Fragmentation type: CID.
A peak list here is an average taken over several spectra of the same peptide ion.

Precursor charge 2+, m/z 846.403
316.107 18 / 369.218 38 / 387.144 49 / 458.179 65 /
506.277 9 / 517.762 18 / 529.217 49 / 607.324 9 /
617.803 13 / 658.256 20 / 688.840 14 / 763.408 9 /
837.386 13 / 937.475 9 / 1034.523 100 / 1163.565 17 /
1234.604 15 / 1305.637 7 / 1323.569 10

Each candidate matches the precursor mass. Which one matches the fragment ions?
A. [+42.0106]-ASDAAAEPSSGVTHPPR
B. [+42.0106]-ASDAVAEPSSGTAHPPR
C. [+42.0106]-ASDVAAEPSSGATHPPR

Option A. The matched b and y ions number 18 for A, 7 for B and 6 for C.

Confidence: 99%
Assignments: 316.107 b3+, 369.218 y3+, 387.144 b4+, 458.179 b5+, 506.277 y4+, 517.762 y10++, 529.217 b6+, 607.324 y5+, 617.803 y12++, 658.256 b7+, 688.840 y14++, 763.408 y7+, 837.386 parent-H2O++, 937.475 y9+, 1034.523 y10+, 1163.565 y11+, 1234.604 y12+, 1305.637 y13+, 1323.569 b14+